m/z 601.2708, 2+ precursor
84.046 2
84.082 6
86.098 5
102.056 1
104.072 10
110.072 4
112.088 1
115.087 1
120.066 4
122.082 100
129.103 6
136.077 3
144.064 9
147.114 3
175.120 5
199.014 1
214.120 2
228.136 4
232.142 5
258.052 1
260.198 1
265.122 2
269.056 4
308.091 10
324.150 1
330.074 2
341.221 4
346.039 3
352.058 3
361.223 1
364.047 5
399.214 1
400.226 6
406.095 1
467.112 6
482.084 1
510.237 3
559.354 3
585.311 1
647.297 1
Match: EYVYHYN[Deamidated]GR
Chance of being right: 35%
Ion assignments:
84.046 2 imm(E-H2O)
84.082 6 n/a
86.098 5 n/a
102.056 1 a(1)
104.072 10 n/a
110.072 4 imm(H)
112.088 1 imm(R-NH3)
115.087 1 n/a
120.066 4 n/a
122.082 100 n/a
129.103 6 n/a
136.077 3 imm(Y)
144.064 9 n/a
147.114 3 n/a
175.120 5 y(1)
199.014 1 n/a
214.120 2 n/a
228.136 4 n/a
232.142 5 y(2)
258.052 1 n/a
260.198 1 n/a
265.122 2 a(2)
269.056 4 n/a
308.091 10 n/a
324.150 1 y(5)++
330.074 2 n/a
341.221 4 n/a
346.039 3 n/a
352.058 3 n/a
361.223 1 n/a
364.047 5 n/a
399.214 1 n/a
400.226 6 n/a
406.095 1 n/a
467.112 6 n/a
482.084 1 n/a
510.237 3 y(4)
559.354 3 n/a
585.311 1 n/a
647.297 1 y(5)

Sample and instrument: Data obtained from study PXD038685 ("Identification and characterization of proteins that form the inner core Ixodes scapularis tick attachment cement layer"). Organisms in this study: Ixodes scapularis and Oryctolagus cuniculus. Recorded for this sample: extract: urea protein extract, trypsin digest. Protease for the digest: trypsin. The data come from Q Exactive HF.